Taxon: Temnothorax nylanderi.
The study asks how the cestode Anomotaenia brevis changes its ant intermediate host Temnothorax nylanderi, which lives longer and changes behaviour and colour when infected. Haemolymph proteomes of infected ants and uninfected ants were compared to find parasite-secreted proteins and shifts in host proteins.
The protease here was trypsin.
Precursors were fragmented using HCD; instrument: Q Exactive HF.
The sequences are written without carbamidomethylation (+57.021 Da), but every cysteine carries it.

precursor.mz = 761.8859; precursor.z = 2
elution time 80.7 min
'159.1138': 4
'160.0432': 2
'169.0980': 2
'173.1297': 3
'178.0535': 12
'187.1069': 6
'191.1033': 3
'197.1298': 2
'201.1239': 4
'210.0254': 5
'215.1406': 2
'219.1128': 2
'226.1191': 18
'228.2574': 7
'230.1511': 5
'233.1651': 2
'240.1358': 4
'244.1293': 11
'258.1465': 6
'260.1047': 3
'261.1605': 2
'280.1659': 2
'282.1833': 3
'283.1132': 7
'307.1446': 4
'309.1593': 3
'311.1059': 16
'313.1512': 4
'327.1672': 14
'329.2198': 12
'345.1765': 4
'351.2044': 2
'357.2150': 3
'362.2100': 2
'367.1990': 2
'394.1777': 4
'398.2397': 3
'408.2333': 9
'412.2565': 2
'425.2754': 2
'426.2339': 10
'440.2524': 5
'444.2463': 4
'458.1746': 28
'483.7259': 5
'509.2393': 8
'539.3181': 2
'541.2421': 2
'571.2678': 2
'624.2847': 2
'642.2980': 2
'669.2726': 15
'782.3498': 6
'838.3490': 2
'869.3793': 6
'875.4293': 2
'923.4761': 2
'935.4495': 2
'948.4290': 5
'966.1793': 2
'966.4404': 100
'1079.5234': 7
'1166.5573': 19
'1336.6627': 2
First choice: VSGISIPSICTTCK
ID confidence: very strong
Runners-up: none in contention
Modified residues: only the fixed ones | Molecular formula: C63H111N17O22S2 | Monoisotopic mass: 1521.7531 Da | Explained intensity: 61% | Observed mass: 1521.757 Da | Order not fixed by the main ion series: V1-S2, C13-K14
Peak identities:
ion	m/z
y(8)	966.4404
y(10)	1166.5573
b(3)-H2O	226.1191
y(5)	669.2726
a(4)	329.2198
b(3)	244.1293
b(5)-H2O	426.2339
y(4)	509.2393
y(9)	1079.5234
y(7)	869.3793
internal SGI	258.1465
b(2)	187.1069
y(6)	782.3498
y(8)-H2O	948.4290
y(8)++	483.7259
a(2)	159.1138
y(2)	307.1446
internal IS	201.1239
b(5)	444.2463
internal SGIS	345.1765
internal SGI-H2O	240.1358
b(4)	357.2150
internal IS-CO	173.1297
b(2)-H2O	169.0980
b(6)-H2O	539.3181
y(12)	1336.6627